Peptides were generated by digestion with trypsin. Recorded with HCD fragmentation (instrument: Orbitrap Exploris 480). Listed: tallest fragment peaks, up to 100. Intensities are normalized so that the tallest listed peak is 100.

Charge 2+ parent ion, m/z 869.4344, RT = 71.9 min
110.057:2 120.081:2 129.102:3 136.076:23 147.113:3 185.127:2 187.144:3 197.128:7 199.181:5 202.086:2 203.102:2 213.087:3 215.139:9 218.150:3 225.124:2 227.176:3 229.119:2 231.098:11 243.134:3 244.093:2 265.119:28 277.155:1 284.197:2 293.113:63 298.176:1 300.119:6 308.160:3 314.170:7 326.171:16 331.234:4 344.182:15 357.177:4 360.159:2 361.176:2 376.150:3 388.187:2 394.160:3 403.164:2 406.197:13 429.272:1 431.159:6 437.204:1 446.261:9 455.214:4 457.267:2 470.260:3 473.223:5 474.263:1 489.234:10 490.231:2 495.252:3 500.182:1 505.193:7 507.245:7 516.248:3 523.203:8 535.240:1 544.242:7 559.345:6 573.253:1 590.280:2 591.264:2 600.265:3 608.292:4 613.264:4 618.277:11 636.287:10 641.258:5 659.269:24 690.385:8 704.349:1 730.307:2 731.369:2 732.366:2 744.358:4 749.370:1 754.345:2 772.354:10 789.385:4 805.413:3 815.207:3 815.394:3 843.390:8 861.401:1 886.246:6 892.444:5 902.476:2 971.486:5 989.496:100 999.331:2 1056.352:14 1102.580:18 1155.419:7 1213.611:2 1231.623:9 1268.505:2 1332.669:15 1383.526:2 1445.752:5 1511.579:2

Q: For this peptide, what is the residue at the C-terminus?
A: Lysine, K.

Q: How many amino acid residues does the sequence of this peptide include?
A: A total of 15 residues.

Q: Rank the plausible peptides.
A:
1) YEITEIPSDMLDLAK | firm, 99%

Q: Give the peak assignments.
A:
m/z 129.102: y1-18
m/z 136.076: immonium Y
m/z 147.113: y1
m/z 185.127: int. LA
m/z 187.144: int. IT-28
m/z 197.128: int. IT-18
m/z 203.102: int. TE-28
m/z 213.087: int. TE-18
m/z 215.139: int. IT
m/z 218.150: y2
m/z 225.124: int. EI-18
m/z 229.119: int. LD
m/z 231.098: int. TE
m/z 243.134: int. EI
m/z 265.119: a2
m/z 293.113: b2
m/z 298.176: int. IPS
m/z 300.119: int. PSD
m/z 326.171: int. EIT-18
m/z 331.234: y3
m/z 344.182: int. EIT
m/z 360.159: int. DML
m/z 388.187: b3-18
m/z 406.197: b3
m/z 431.159: int. PSDM
m/z 446.261: y4
m/z 457.267: int. ITEI
m/z 473.223: int. EITE
m/z 489.234: b4-18
m/z 495.252: y9^2
m/z 507.245: b4
m/z 544.242: int. PSDML
m/z 559.345: y5
m/z 608.292: a5
m/z 618.277: b5-18
m/z 636.287: b5
m/z 659.269: int. PSDMLD
m/z 690.385: y6
m/z 749.370: b6
m/z 805.413: y7
m/z 892.444: y8
m/z 971.486: y9-18
m/z 989.496: y9
m/z 1102.580: y10
m/z 1213.611: y11-18
m/z 1231.623: y11
m/z 1332.669: y12
m/z 1445.752: y13

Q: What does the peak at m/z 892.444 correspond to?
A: m/z 892.444 is due to y8, that is, the last 8 residues (SDMLDLAK), charge 1+.

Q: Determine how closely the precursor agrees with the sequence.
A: Theoretical m/z = 869.4344, thus error = 0.0 ppm.

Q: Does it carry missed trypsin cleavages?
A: No.